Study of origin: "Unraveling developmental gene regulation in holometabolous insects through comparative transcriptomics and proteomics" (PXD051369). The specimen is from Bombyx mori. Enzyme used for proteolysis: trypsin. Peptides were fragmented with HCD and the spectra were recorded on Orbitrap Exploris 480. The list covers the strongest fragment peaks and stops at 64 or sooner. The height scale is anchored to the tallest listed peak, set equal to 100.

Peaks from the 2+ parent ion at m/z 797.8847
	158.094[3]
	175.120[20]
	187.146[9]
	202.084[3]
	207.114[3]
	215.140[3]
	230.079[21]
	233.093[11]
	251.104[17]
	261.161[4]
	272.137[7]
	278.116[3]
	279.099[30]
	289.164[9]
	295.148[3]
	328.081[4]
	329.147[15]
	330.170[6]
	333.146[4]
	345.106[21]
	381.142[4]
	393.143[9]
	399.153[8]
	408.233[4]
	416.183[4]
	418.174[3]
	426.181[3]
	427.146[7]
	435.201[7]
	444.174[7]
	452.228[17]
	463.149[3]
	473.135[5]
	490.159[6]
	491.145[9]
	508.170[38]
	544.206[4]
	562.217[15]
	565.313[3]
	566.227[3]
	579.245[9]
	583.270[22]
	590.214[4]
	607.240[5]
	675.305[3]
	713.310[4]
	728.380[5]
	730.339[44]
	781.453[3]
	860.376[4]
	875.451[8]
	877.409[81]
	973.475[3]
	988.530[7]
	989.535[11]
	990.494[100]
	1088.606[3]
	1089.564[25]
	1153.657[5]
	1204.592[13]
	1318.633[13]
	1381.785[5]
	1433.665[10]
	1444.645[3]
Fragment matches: 508.17 = b4, 279.10 = b2, 345.11 = int. DND, 175.12 = y1, 251.10 = a2, 452.23 = y3, 329.15 = int. NDV, 579.25 = a5, 393.14 = b3, 289.16 = y2, 491.15 = b4-NH3, 875.45 = y6, 272.14 = y2-NH3, 444.17 = int. DNDV, 435.20 = y3-NH3, 988.53 = y7, 490.16 = b4-H2O, 728.38 = y5, 607.24 = b5, 590.21 = b5-NH3, 158.09 = y1-NH3, 565.31 = y4
Sequence: YDNDVLFYIYNR
Probability: 0.99
Mods: none | Chemical formula: C75H103N17O22 | Theoretical neutral mass: 1593.7464 Da | Precursor mass error: +5.3 ppm | Bond coverage: 10 of 11 | Stretches of unproven order: Y1-D2